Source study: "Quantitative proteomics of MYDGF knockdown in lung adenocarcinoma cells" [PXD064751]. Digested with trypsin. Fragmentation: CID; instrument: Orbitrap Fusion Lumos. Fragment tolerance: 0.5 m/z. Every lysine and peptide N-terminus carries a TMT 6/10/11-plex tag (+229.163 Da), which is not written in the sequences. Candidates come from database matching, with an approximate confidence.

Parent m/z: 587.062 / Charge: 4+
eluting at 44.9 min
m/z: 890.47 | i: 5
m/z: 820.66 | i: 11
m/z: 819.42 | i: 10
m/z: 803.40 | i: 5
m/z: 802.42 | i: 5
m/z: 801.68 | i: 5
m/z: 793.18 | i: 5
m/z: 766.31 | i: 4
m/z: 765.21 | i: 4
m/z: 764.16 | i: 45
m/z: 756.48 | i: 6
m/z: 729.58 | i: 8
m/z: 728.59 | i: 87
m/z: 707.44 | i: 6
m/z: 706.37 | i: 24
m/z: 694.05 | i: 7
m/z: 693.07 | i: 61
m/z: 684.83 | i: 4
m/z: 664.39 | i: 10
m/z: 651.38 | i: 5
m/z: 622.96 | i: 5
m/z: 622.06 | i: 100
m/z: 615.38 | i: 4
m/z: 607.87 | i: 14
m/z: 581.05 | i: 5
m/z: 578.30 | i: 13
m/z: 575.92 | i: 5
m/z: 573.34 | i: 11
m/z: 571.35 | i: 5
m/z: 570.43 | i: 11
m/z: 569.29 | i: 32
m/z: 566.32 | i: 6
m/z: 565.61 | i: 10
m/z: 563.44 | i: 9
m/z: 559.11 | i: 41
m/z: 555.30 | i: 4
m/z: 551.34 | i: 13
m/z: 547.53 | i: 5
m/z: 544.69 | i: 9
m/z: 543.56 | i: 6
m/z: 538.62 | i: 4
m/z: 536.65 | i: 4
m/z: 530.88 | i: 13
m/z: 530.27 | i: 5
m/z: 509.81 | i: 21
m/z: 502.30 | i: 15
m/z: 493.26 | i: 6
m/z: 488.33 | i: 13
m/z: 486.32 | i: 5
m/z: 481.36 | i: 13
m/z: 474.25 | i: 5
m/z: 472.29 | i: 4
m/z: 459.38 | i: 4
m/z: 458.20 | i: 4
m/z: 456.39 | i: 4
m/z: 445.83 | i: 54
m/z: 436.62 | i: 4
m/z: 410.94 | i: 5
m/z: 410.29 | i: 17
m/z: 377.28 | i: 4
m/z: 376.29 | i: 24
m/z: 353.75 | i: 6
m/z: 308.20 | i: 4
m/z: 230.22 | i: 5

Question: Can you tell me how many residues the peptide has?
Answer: Residue count: 18.

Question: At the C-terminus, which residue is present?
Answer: It is arginine (R).

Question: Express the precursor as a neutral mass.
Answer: Subtract 1.00728 from the m/z and multiply the result by 4: 2344.219 Da.

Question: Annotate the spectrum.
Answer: 410.29 b5^2+ | 445.83 b6^2+ | 481.36 b7^2+ | 509.81 y13^3+ or b8^2+ | 551.34 y8^2+ | 559.11 b3 | 607.87 y9^2+ | 664.39 y10^2+ | 693.07 y11^2+ | 706.37 b4 | 707.44 b4 isotope | 728.59 y12^2+ | 764.16 y13^2+ | 819.42 b5 | 820.66 y14^2+ | 890.47 b6

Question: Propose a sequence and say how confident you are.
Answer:
1. VDDM(+15.99)LAAGLLEELRDFHR [secure, 99%]

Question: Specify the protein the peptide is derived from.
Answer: tRNA dimethylallyltransferase (TRIT1, Q9H3H1), residues 244 to 261.

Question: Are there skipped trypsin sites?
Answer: 1 (after R14).